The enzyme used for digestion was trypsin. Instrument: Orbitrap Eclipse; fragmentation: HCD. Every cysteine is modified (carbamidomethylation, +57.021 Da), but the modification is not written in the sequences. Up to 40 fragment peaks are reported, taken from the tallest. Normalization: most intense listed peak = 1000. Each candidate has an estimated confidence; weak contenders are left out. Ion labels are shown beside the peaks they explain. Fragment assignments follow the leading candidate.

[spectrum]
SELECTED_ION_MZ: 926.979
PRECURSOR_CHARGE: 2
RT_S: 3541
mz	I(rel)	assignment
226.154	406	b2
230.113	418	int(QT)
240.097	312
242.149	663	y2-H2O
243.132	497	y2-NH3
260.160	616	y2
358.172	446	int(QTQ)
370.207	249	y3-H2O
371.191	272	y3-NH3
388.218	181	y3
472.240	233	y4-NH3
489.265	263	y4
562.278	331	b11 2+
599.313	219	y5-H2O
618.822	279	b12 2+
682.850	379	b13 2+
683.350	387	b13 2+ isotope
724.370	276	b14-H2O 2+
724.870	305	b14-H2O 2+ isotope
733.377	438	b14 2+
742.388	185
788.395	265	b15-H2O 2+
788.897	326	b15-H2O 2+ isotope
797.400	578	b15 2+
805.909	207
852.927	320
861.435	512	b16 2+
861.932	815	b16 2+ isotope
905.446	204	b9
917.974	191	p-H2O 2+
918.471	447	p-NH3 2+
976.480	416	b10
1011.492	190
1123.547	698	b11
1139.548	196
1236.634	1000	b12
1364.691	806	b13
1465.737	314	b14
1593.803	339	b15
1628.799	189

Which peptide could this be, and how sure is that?
PKPHSEAGTAFIQTQQL [99%]

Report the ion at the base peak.
The peak at m/z 1236.634 comes from b12, that is, the first 12 residues (PKPHSEAGTAFI), charge 1+.

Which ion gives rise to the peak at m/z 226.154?
The peak at m/z 226.154 is the ion b2, which here means the first 2 residues (PK), charge 1+.